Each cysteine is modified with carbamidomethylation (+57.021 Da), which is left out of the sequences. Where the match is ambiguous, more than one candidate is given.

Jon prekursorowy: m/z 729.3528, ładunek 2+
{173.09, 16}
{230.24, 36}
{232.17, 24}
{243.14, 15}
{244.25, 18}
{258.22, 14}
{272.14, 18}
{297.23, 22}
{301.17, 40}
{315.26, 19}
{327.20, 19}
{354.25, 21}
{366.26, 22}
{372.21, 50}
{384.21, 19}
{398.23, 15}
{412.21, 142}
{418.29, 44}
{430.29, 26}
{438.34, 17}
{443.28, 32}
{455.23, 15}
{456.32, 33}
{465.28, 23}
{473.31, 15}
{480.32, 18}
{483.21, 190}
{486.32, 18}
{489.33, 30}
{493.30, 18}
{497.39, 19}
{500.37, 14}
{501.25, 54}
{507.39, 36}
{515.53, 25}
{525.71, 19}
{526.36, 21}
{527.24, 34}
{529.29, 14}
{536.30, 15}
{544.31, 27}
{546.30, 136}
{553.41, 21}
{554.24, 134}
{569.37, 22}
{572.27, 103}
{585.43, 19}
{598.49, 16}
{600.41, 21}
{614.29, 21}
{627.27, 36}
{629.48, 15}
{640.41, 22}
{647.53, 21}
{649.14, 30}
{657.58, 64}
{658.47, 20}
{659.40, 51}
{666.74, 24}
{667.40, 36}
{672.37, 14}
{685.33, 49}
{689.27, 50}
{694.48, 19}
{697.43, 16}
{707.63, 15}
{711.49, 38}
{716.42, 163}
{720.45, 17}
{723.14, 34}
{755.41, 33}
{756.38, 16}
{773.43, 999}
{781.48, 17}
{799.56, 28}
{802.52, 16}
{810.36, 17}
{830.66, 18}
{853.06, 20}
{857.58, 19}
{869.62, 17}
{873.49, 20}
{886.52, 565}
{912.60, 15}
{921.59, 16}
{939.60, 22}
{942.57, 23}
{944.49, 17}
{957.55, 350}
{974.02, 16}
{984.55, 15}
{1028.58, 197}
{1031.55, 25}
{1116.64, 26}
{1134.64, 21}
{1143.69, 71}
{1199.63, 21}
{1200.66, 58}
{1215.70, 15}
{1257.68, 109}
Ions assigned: {"232.17": "y2+", "418.29": "y4+", "489.33": "y5+", "546.30": "y6+", "659.40": "y7+", "716.42": "y8+", "773.43": "y9+", "886.52": "y10+", "957.55": "y11+", "1028.58": "y12+", "1143.69": "y13+", "1200.66": "y14+", "1257.68": "y15+", "430.29": "b5+", "501.25": "b6+", "572.27": "b7+", "685.33": "b8+", "755.41": "y9-H2O+", "939.60": "y11-H2O+", "297.23": "b4-H2O+", "412.21": "b5-H2O+", "483.21": "b6-H2O+", "554.24": "b7-H2O+", "667.40": "b8-H2O+", "230.24": "a3+", "544.31": "a7+"}
Candidates:
1) EAGGDAAIGGLGAGEGR | 99%
Mods: none | Calculated monoisotopic mass: 1456.6906 Da | Share of listed intensity explained: 69% | Observed mass: 1456.691 Da | Residues whose order the peaks leave open: E1-A2, G14-E15, G16-R17

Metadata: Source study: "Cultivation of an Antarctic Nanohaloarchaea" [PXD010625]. Conditions of this sample: run type: fraction series; organism: Candidatus Nanohaloarchaeum antarcticus with Halorubrum lacusprofundi (enrichment co-culture); material: cells (whole cell protein extract); extract: SDS-PAGE gel slice, in-gel trypsin digest; fraction: gel slice 95-175 kDa. The digest was prepared with trypsin. What were the spectra measured on? Orbitrap Fusion Lumos. The fragment scans are low resolution (about ±0.5 m/z).